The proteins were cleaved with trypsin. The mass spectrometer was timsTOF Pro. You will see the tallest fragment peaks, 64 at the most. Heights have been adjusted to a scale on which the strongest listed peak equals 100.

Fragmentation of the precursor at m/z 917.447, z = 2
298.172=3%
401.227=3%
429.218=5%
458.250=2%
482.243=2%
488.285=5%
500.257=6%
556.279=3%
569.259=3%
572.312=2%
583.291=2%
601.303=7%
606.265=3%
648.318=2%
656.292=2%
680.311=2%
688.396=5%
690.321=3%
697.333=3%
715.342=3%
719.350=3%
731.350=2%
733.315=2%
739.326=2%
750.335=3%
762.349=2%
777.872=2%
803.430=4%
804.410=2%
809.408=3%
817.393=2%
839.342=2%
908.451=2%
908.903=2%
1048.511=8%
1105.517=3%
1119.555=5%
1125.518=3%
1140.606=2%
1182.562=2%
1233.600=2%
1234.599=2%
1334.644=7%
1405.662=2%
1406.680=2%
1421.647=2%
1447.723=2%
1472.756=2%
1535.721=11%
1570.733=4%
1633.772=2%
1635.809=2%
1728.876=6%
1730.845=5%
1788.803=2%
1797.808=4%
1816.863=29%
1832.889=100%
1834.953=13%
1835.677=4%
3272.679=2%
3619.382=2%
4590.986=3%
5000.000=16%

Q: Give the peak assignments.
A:
* 488.285 = y(4)
* 688.396 = y(6) +TV
* 803.430 = y(7) +D
* 1048.511 = y(9) +MN
* 1119.555 = y(10) +A
* 1233.600 = y(11) +N
* 1334.644 = y(12) +T
* 1405.662 = y(13) +A
* 298.172 = b(3) +SPI
* 429.218 = b(4) +M
* 500.257 = b(5) +A
* 601.303 = b(6) +T
* 715.342 = b(7) +N
* 482.243 = b(5)-H2O
* 583.291 = b(6)-H2O
* 697.333 = b(7)-H2O
* 908.451 = parent-H2O^2+
* 1234.599 = y(11) M+1

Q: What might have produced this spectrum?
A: SPIMATNAMNDTVAELR
Reliability: 0.95

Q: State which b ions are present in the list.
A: b3, b4, b5, b6 and b7.

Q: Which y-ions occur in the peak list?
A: y4, y6, y7, y9, y10, y11, y12 and y13.

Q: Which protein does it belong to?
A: Transmembrane protein 209 (EDS130_LOCUS13498, A0A815L667, Adineta ricciae), residues 268 to 284; the same sequence is also encoded elsewhere (other genes: 7).